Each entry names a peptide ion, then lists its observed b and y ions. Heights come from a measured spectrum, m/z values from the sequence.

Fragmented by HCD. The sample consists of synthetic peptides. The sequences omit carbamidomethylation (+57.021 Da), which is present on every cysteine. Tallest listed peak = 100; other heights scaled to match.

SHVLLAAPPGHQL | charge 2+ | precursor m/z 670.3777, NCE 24
[132.1019,2.0] <y1>
[225.0982,28.0] <b2>
[260.1605,3.0] <y2>
[324.1666,41.0] <b3>
[437.2507,24.0] <b4>
[540.8011,5.0] <b11++>
[550.3348,29.0] <b5>
[604.8304,12.0] <b12++>
[621.3719,31.0] <b6>
[648.3464,100.0] <y6>
[692.4090,54.0] <b7>
[719.3835,27.0] <y7>
[790.4206,29.0] <y8>
[903.5047,17.0] <y9>
[1016.5887,24.0] <y10>
[1080.5948,2.0] <b11>
[1115.6571,13.0] <y11>

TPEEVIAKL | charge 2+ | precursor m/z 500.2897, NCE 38
[132.1019,38.0] <y1>
[199.1077,88.0] <b2>
[260.1969,100.0] <y2>
[328.1503,38.0] <b3>
[331.2340,63.0] <y3>
[444.3181,29.0] <y4>
[449.7658,43.0] <y8++>
[457.1929,66.0] <b4>
[543.3865,18.0] <y5>
[556.2613,69.0] <b5>
[669.3454,11.0] <b6>
[672.4291,21.0] <y6>
[801.4716,40.0] <y7>
[898.5244,6.0] <y8>

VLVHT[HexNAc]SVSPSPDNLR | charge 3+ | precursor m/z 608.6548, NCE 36
[175.1190,27.0] <y1>
[213.1598,49.0] <b2>
[288.2030,4.0] <y2>
[307.6665,12.0] <y5++>
[312.2282,3.0] <b3>
[399.7089,3.0] <y7++>
[402.2459,67.0] <y3>
[449.2871,38.0] <b4>
[517.2729,9.0] <y4>
[614.3256,55.0] <y5>
[701.3577,15.0] <y6>
[798.4105,94.0] <y7>
[885.4424,100.0] <y8>
[984.5109,45.0] <y9>
[1071.5430,96.0] <y10>

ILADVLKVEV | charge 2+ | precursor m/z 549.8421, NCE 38
[118.0863,13.0] <y1>
[227.1754,100.0] <b2>
[247.1288,4.3] <y2>
[298.2125,5.8] <b3>
[346.1973,7.2] <y3>
[413.2395,11.6] <b4>
[474.2922,56.5] <y4>
[512.3079,15.9] <b5>
[587.3763,23.2] <y5>
[686.4447,7.2] <y6>
[753.4869,5.8] <b7>
[801.4716,7.2] <y7>
[852.5553,2.9] <b8>
[872.5088,11.6] <y8>
[985.5928,4.3] <y9>

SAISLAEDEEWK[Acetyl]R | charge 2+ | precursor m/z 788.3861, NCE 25
[159.0764,5.0] <b2>
[175.1190,14.0] <y1>
[272.1605,19.0] <b3>
[345.2245,11.0] <y2>
[359.1925,22.0] <b4>
[472.2766,9.0] <b5>
[531.3038,12.0] <y3>
[543.3137,10.0] <b6>
[652.8095,5.0] <y10++>
[660.3464,10.0] <y4>
[709.3515,10.0] <y11++>
[789.3890,17.0] <y5>
[904.4159,37.0] <y6>
[1033.4585,61.0] <y7>
[1104.4956,100.0] <y8>
[1217.5797,26.0] <y9>
[1304.6117,48.0] <y10>

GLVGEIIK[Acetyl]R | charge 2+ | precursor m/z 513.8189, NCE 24
[171.1128,22.0] <b2>
[175.1190,7.0] <y1>
[270.1812,17.0] <b3>
[327.2027,4.0] <b4>
[345.2245,9.0] <y2>
[350.7213,2.0] <y5++>
[379.2320,2.0] <y6++>
[428.7662,43.0] <y7++>
[456.2453,5.0] <b5>
[458.3085,24.0] <y3>
[569.3293,5.0] <b6>
[571.3926,25.0] <y4>
[682.4134,2.0] <b7>
[700.4352,16.0] <y5>
[757.4567,100.0] <y6>
[852.5189,2.0] <b8>
[856.5251,26.0] <y7>